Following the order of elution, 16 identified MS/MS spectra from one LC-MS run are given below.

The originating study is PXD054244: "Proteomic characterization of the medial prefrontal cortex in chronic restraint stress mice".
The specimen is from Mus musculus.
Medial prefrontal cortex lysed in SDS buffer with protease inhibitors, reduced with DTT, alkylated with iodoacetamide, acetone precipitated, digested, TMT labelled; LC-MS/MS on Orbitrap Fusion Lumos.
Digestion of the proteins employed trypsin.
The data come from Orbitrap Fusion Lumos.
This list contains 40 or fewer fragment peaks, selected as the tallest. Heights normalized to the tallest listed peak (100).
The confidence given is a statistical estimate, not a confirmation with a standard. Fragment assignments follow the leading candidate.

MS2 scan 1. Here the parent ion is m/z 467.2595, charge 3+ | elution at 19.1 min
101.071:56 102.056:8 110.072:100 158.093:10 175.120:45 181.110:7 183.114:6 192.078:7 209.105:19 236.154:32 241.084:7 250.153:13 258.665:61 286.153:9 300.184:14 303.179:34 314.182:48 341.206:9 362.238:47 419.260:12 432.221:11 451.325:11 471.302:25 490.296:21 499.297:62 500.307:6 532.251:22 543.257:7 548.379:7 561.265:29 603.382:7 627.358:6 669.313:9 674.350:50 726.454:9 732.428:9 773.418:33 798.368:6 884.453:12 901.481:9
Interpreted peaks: y1 +R = 175.120, y2 +Q = 303.179, y3 +E = 432.221, y4 +E = 561.265, y5 +I = 674.350, y6 +V = 773.418, y7 +Q = 901.481, b1 +(tmtpro)-G = 362.238, b2 +H = 499.297, b2++ = 250.153, b3 +Q = 627.358, b3++ = 314.182, y1-NH3 = 158.093, y2-NH3 = 286.153, y4-H2O = 543.257, y7-NH3 = 884.453, a2 = 471.302, imm(Q) = 101.071, imm(E) = 102.056, imm(H) = 110.072
Best candidate: (tmtpro)-GHQVIEEQR (confidence 99%)
Error: +1.9 ppm; Protein's organism: Mus musculus
Probable co-eluting peptide: (tmtpro)-NALEHGGQDR/3 at m/z 467.58, with b2 = 490.296, y5 = 532.251, b3 = 603.382, y6 = 669.313, b4 = 732.428

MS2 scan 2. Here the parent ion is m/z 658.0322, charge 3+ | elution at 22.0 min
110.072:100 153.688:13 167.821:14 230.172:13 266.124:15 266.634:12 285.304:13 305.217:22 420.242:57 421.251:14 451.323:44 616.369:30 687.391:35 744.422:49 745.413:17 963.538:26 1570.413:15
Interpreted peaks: y1 +K(tmtpro) = 451.323, y7 = 963.538, b1 +(tmtpro)-D = 420.242, b3 +PV = 616.369, b4 +A = 687.391, b5 +G = 744.422, int HQ = 266.124, imm(H) = 110.072, cleaved tag = 305.217
Best candidate: (tmtpro)-DPVAGHQPGGTAEK(tmtpro) (confidence 90%)
Error: +3.9 ppm; Protein's organism: Mus musculus

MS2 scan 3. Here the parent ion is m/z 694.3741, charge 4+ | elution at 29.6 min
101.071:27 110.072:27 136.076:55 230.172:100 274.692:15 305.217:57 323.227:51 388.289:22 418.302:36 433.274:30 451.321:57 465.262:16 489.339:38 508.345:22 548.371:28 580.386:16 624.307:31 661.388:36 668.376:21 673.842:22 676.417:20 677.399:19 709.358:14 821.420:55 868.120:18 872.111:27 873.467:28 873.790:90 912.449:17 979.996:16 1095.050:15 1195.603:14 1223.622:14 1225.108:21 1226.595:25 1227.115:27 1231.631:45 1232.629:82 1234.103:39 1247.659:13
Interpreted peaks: y1 +K(tmtpro) = 451.321, y2 +G = 508.345, y3 +C(cam) = 668.376, y5 +DE = 912.449, b1 +(tmtpro)-Q = 433.274, b3 +LD = 661.388, imm(Q) = 101.071, imm(Y) = 136.076, cleaved tag = 305.217
Best candidate: (tmtpro)-QLDK(tmtpro)EASYYRDEC(cam)GK(tmtpro) (confidence 90%)
Error: +5.3 ppm; Protein's organism: Mus musculus

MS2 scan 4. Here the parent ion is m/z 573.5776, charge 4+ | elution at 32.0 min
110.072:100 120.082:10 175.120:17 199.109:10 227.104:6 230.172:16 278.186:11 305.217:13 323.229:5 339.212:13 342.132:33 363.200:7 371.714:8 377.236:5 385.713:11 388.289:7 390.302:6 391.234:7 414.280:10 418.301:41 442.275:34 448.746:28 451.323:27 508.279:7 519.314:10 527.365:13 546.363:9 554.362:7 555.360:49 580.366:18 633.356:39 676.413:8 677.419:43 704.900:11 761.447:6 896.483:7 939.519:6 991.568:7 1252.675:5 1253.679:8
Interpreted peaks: y1 +R = 175.120, y9++ = 704.900, y10++ +L = 761.447, b2 +(tmtpro)-VD = 519.314, b3 +N = 633.356, b4++ +H = 385.713, imm(H) = 110.072, imm(F) = 120.082, cleaved tag = 305.217
Best candidate: (tmtpro)-VDNHLFNK(tmtpro)ENLPSR (confidence 90%)
Error: +5.8 ppm; Protein's organism: Mus musculus

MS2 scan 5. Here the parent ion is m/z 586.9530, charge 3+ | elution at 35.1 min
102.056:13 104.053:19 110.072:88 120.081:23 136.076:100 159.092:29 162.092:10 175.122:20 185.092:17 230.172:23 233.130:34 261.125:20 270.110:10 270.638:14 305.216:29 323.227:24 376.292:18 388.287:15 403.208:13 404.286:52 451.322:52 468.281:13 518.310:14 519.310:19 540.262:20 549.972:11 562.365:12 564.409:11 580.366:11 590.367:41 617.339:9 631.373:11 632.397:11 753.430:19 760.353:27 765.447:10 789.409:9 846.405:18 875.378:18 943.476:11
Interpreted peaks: y1 +R = 175.122, y3 +NN = 403.208, y4 +H = 540.262, y4++ = 270.638, y6 +GY = 760.353, y7 +D = 875.378, b1 +(tmtpro)-V = 404.286, b2 +W = 590.367, b3 +Y = 753.430, a1 = 376.292, a2 = 562.365, imm(M) = 104.053, imm(H) = 110.072, imm(Y) = 136.076, imm(W) = 159.092, cleaved tag = 305.216
Best candidate: (tmtpro)-VWYMDGYHNNR (confidence 99%)
Error: +5.9 ppm; Protein's organism: Mus musculus

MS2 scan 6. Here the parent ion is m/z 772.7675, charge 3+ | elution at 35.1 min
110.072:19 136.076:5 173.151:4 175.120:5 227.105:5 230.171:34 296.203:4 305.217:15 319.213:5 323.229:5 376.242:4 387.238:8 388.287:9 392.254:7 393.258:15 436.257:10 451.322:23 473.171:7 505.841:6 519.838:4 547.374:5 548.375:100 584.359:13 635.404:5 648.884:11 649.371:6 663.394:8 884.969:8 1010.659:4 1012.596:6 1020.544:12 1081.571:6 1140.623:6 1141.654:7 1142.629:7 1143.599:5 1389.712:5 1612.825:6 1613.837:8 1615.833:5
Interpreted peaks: y1 +K(tmtpro) = 451.322, y2 +P = 548.375, y3 +D = 663.394, y6 +PEM = 1020.544, b1 +(tmtpro)-M = 436.257, b4++ +K(tmtpro)GL = 519.838, b5++ +E = 584.359, b6++ +E = 648.884, b10++ = 884.969, int EP = 227.105, int PEMD = 473.171, cleaved tag = 305.217
Best candidate: (tmtpro)-MK(tmtpro)GLEEPEMDPK(tmtpro) (confidence 99%)
Error: +5.2 ppm; Protein's organism: Mus musculus

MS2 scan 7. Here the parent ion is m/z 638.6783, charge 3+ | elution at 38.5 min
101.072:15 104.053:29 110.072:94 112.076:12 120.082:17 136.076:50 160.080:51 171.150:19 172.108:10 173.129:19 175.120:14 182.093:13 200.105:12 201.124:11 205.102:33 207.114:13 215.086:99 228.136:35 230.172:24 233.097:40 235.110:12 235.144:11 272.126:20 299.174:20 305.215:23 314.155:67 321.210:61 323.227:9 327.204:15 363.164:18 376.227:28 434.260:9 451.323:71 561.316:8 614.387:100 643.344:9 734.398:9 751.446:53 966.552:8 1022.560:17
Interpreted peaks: y1 +K(tmtpro) = 451.323, y2 +Y = 614.387, y3 +H = 751.446, y3++ = 376.227, y6 +AAE = 1022.560, int GAA = 200.105, int AAE = 272.126, imm(Q) = 101.072, imm(H) = 110.072, imm(Y) = 136.076, cleaved tag = 305.215
Best candidate: (tmtpro)-WEQSGAAEHYK(tmtpro) (confidence 90%)
Error: +10.6 ppm; Protein's organism: Mus musculus

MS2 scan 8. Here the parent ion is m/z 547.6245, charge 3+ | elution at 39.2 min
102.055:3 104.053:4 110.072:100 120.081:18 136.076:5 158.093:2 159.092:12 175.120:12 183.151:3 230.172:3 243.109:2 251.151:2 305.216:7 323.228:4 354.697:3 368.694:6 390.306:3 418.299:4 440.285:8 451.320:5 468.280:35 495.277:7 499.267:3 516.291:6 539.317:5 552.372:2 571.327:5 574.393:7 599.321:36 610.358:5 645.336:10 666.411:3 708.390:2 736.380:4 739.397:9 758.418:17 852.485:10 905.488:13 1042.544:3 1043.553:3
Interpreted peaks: y1 +R = 175.120, y4 +NQV = 516.291, y5 +E = 645.336, y6 +L = 758.418, y7 +F = 905.488, y8 +H = 1042.544, b1 +(tmtpro)-Y = 468.280, b2 +M = 599.321, b3 +H = 736.380, b3++ = 368.694, y1-NH3 = 158.093, y4-NH3 = 499.267, a1 = 440.285, a2 = 571.327, a3 = 708.390, int NQ = 243.109, imm(E) = 102.055, imm(M) = 104.053, imm(H) = 110.072, imm(F) = 120.081, imm(Y) = 136.076, cleaved tag = 305.216, y8 isotope = 1043.553
Best candidate: (tmtpro)-YMHFLENQVR (confidence 99%)
Error: +3.1 ppm; Protein's organism: Mus musculus

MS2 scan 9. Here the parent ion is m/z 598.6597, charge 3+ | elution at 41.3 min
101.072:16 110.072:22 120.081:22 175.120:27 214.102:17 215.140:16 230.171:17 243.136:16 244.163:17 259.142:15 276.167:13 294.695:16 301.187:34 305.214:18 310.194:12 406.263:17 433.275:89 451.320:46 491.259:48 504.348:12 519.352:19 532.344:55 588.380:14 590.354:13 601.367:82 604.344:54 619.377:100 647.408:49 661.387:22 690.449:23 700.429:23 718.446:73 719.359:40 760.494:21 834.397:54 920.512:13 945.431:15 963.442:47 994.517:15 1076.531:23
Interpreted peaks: y1 +R = 175.120, y2 +T = 276.167, y4 +SQ = 491.259, y5 +L = 604.344, y7 +DD = 834.397, y8 +E = 963.442, y9 +L = 1076.531, b1 +(tmtpro)-Q = 433.275, b2 +V = 532.344, b3 +S = 619.377, b4 +V = 718.446, y2-NH3 = 259.142, y8-H2O = 945.431, b3-H2O = 601.367, b4-H2O = 700.429, a2 = 504.348, a4 = 690.449, int LE-CO = 215.140, int LE = 243.136, imm(Q) = 101.072, cleaved tag = 305.214
Best candidate: (tmtpro)-QVSVLEDDLSQTR (confidence 99%)
Error: +4.5 ppm; Protein's organism: Mus musculus

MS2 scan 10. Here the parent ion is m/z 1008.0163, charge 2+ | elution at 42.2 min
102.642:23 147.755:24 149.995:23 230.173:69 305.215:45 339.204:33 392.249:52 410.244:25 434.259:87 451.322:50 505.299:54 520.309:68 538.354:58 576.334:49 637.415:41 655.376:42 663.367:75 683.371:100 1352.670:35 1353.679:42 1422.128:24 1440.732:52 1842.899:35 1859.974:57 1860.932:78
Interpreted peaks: y13 = 1352.670, b1 +(tmtpro)-E = 434.259, b2 +A = 505.299, b3 +A = 576.334, b4 +S = 663.367, int PLQ = 339.204, int PLQA = 410.244, cleaved tag = 305.215, y13 isotope = 1353.679
Best candidate: (tmtpro)-EAASPLQAMSSYTAAGR (confidence 90%)
Error: +3.3 ppm; Protein's organism: Mus musculus

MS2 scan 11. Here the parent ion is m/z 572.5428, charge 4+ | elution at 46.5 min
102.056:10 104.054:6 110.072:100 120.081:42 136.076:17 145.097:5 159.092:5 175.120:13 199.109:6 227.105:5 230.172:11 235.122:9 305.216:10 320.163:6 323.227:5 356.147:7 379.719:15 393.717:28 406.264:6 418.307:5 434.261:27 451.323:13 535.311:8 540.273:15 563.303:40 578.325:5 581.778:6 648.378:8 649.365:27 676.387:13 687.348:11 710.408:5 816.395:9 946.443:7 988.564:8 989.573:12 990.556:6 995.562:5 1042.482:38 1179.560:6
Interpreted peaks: y1 +R = 175.120, y4 +PHM = 540.273, y5 +F = 687.348, y6 +E = 816.395, y8 +PE = 1042.482, y9 +H = 1179.560, b1 +(tmtpro)-E = 434.261, b2 +E = 563.303, b3 +L = 676.387, b6 +TAF = 995.562, a1 = 406.264, a2 = 535.311, int PE-CO = 199.109, int PE = 227.105, int HP = 235.122, int TAF = 320.163, int PEE = 356.147, imm(E) = 102.056, imm(M) = 104.054, imm(H) = 110.072, imm(F) = 120.081, cleaved tag = 305.216
Best candidate: (tmtpro)-EELTAFLHPEEFPHMR (confidence 99%)
Error: -0.3 ppm; Protein's organism: Mus musculus

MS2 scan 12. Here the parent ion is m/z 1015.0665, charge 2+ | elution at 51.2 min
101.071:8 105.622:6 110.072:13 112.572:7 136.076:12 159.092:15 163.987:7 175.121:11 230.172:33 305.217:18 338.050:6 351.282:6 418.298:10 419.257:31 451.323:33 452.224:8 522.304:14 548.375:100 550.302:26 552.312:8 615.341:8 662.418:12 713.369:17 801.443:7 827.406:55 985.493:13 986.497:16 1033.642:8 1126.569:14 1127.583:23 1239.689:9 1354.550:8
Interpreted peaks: y1 +K(tmtpro) = 451.323, y2 +P = 548.375, y3 +N = 662.418, b1 +(tmtpro)-N = 419.257, b2 +M = 550.302, b3 +Y = 713.369, b4 +N = 827.406, b6 +WL = 1126.569, a2 = 522.304, imm(Q) = 101.071, imm(Y) = 136.076, imm(W) = 159.092, cleaved tag = 305.217
Best candidate: (tmtpro)-NMYNWLLQNPK(tmtpro) (confidence 99%)
Error: +3.6 ppm; Protein's organism: Mus musculus

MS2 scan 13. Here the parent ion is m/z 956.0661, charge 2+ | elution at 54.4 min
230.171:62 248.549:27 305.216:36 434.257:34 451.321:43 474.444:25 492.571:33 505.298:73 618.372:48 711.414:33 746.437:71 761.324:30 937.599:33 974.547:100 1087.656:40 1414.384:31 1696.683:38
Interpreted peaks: y1 +K(tmtpro) = 451.321, y3 +EM = 711.414, b1 +(tmtpro)-E = 434.257, b2 +A = 505.298, b3 +L = 618.372, b4 +Q = 746.437, b6 +LD = 974.547, cleaved tag = 305.216
Best candidate: (tmtpro)-EALQLDLLEMK(tmtpro) (confidence 99%)
Error: +6.9 ppm; Protein's organism: Mus musculus

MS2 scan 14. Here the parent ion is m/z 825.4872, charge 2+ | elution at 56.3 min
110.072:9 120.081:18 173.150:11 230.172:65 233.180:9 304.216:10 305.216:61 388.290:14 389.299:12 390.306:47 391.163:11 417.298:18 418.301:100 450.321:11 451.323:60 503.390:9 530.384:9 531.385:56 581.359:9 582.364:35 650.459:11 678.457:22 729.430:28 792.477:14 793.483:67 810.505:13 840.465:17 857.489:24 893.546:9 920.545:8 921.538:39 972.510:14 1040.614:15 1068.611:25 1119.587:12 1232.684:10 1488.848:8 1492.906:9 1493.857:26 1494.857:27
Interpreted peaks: y1 +K(tmtpro) = 451.323, y2 +M = 582.364, y3 +F = 729.430, y4 +Q = 857.489, y5 +D = 972.510, y6 +F = 1119.587, y7 +L = 1232.684, b1 +(tmtpro)-L = 418.301, b2 +L = 531.385, b3 +F = 678.457, b4 +D = 793.483, b5 +Q = 921.538, b6 +F = 1068.611, y4-NH3 = 840.465, a1 = 390.306, a2 = 503.390, a3 = 650.459, a5 = 893.546, a6 = 1040.614, int FDQ = 391.163, imm(F) = 120.081, cleaved tag = 305.216
Best candidate: (tmtpro)-LLFDQFMK(tmtpro) (confidence 99%)
Error: +5.5 ppm; Protein's organism: Mus musculus

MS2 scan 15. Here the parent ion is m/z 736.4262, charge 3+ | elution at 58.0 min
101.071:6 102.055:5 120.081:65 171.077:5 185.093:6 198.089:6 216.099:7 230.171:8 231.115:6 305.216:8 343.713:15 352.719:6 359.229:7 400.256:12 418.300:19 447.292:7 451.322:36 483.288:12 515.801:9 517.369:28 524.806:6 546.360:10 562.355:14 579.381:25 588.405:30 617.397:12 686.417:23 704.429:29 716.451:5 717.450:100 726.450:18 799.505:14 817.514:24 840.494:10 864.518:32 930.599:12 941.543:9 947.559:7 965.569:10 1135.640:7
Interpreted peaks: y1 +K(tmtpro) = 451.322, y2 +Q = 579.381, y3 +F = 726.450, y4 +N = 840.494, y5 +T = 941.543, b1 +(tmtpro)-L = 418.300, b2 +V = 517.369, b3 +A = 588.405, b4 +E = 717.450, b5 +F = 864.518, b6 +T = 965.569, y2-NH3 = 562.355, b6-H2O = 947.559, b8-H2O = 1135.640, int TN-H2O = 198.089, int TN = 216.099, imm(Q) = 101.071, imm(E) = 102.055, imm(F) = 120.081, cleaved tag = 305.216
Best candidate: (tmtpro)-LVAEFTTSLTNFQK(tmtpro) (confidence 99%)
Error: +3.3 ppm; Protein's organism: Mus musculus

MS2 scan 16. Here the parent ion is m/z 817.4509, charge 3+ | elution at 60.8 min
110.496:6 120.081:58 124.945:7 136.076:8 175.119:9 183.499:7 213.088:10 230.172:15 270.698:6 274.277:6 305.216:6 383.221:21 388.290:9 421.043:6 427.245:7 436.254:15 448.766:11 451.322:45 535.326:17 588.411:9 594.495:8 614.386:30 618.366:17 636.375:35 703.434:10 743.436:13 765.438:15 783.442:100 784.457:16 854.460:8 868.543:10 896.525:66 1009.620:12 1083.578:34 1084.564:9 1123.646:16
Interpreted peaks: y1 +K(tmtpro) = 451.322, y2 +Y = 614.386, y3 +E = 743.436, y6 +PDQ = 1083.578, b1 +(tmtpro)-M = 436.254, b2 +V = 535.326, b3 +T = 636.375, b4 +F = 783.442, b5 +L = 896.525, b6 +L = 1009.620, b7 +N = 1123.646, y4-NH3 = 854.460, y4-H2O++ = 427.245, b3-H2O = 618.366, b4-H2O = 765.438, int PD = 213.088, imm(F) = 120.081, imm(Y) = 136.076, cleaved tag = 305.216
Best candidate: (tmtpro)-MVTFLLNMLPDQEYK(tmtpro) (confidence 99%)
Error: +2.5 ppm; Protein's organism: Mus musculus